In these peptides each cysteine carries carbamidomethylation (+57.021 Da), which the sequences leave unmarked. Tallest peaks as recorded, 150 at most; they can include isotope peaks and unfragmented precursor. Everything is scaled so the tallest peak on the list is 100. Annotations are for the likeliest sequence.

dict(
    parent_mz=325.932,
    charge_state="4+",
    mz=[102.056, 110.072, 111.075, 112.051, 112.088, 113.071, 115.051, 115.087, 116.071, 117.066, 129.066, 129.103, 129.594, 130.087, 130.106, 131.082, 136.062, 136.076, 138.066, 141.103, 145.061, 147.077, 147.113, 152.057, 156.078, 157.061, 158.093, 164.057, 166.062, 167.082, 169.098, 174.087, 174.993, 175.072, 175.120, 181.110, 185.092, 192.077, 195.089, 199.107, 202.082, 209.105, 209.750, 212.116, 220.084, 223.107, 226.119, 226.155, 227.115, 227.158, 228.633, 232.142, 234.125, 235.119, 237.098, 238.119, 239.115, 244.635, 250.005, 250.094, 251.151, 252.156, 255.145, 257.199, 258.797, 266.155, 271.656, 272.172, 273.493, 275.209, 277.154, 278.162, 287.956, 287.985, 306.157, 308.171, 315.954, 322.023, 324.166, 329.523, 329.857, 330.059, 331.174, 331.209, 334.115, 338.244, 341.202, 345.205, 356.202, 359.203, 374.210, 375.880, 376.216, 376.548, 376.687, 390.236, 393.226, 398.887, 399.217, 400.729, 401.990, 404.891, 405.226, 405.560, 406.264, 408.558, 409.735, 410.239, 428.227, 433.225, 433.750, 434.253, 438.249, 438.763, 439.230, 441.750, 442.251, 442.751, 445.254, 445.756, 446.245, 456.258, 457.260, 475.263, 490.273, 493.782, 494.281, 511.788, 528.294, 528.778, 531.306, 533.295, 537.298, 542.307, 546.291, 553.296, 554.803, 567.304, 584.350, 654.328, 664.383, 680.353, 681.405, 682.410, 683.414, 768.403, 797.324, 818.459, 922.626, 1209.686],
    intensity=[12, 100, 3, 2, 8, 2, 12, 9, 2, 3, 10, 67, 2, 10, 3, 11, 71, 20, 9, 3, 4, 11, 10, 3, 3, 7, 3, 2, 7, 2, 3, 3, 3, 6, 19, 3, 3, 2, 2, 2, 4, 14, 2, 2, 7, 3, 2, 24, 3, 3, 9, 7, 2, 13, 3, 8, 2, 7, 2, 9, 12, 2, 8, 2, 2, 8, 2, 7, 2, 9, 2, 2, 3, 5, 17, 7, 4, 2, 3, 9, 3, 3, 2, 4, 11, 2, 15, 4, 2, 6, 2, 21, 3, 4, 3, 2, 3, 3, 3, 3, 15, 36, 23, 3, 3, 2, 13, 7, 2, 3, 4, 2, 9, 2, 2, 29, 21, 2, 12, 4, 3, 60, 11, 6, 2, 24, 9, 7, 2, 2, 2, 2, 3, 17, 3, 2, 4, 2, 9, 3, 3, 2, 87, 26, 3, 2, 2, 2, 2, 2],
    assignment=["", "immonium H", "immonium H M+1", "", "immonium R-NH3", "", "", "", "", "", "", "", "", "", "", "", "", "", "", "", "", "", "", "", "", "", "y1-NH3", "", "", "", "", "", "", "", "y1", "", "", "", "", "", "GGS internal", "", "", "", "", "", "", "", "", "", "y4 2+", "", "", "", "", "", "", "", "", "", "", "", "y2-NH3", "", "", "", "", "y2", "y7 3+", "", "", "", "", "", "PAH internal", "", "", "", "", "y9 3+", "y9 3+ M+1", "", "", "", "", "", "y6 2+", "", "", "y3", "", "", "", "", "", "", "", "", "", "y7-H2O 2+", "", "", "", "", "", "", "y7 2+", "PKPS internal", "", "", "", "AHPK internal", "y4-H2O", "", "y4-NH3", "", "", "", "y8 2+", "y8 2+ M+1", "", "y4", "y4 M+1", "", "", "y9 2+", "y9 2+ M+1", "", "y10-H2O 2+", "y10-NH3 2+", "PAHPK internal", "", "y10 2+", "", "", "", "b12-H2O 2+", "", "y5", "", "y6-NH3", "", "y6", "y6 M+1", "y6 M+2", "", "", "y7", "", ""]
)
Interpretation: IGGSPAHPKPSPR
How sure: 99%
Modifications: none | Molecular formula: C57H93N19O16 | Calculated mass: 1299.7048 Da | Explained intensity: 40% | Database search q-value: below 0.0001 | From protein: Protein arginine methyltransferase NDUFAF7 (NCU00183, Q7RXA4) | Protein positions: 409-421 | Precursor neutral mass: 1299.699 Da

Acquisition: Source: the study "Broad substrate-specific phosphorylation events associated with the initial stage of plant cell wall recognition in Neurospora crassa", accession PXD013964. The biological source of the sample is Neurospora crassa. Proteins were proteolysed with trypsin. The instrument was Q Exactive.